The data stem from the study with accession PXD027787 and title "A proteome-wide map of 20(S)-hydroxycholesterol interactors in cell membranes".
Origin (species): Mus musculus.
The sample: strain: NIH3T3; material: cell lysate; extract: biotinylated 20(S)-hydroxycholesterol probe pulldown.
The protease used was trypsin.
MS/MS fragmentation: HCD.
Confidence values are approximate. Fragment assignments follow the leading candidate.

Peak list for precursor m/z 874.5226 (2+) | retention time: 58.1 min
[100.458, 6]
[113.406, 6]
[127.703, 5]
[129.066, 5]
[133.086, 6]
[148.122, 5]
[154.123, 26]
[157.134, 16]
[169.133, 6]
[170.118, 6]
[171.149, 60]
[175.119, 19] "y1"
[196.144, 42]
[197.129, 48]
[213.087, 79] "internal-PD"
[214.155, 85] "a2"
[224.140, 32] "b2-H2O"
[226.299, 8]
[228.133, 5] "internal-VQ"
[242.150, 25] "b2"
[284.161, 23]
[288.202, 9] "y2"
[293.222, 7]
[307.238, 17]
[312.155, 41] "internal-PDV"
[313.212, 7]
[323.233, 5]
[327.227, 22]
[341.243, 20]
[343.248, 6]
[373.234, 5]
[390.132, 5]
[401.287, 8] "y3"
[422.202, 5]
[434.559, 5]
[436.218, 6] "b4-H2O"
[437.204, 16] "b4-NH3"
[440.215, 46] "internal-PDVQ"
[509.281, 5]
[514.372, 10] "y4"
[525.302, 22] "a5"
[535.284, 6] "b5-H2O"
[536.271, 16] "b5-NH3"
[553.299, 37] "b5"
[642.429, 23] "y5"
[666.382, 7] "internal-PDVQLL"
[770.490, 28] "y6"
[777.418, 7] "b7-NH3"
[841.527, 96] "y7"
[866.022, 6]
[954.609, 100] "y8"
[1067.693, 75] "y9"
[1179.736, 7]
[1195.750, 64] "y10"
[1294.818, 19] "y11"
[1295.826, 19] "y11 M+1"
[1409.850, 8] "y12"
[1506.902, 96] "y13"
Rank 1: QLPDVQLLAQQLLLR
Posterior probability: 99%
Could also be: none
PTMs: none | Chemical formula: C79H138N22O22 | Theoretical neutral mass: 1747.0356 Da | Precursor error: -2.8 ppm | Explained intensity: 72% | Protein: Prostaglandin G/H synthase 1 (Ptgs1, P22437) | Protein positions: 172-186 | Protein's organism: Mus musculus | Measured neutral mass: 1747.031 Da | Order not shown by the fragments: Q1-L2